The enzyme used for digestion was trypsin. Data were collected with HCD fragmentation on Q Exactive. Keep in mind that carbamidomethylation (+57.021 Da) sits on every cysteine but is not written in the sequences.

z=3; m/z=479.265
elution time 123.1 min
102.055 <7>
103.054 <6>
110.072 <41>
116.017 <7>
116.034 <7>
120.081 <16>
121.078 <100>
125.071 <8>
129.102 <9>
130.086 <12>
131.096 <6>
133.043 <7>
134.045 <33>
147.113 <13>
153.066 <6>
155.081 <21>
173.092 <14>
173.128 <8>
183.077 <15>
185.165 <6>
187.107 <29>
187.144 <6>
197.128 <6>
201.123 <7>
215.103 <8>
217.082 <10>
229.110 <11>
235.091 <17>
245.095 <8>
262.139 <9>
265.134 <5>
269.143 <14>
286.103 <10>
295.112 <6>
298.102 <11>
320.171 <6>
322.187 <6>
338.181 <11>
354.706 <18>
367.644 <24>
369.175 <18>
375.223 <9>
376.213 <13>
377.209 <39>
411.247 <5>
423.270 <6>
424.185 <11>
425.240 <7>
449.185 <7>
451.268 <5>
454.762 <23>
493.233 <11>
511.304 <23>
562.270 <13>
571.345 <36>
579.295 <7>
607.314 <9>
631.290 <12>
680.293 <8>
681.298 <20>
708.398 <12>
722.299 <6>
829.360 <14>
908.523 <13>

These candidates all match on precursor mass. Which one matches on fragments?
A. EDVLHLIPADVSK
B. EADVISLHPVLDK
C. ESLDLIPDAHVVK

B: EADVISLHPVLDK. Ion matches (b and y): 1 for A, 10 for B and 3 for C.

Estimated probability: 99%
Fragment matches: 147.113 (y1); 262.139 (y2); 375.223 (y3); 571.345 (y5); 708.398 (y6); 354.706 (y6 2+); 411.247 (y7 2+); 908.523 (y8); 454.762 (y8 2+); 511.304 (y9 2+); 129.102 (y1-H2O); 130.086 (y1-NH3); 183.077 (b2-H2O); 298.102 (b3-H2O); 102.055 (a1); 173.092 (a2); 320.171 (int. SLH-H2O); 338.181 (int. SLH); 425.240 (int. PVLD); 451.268 (int. ISLH); 110.072 (imm H)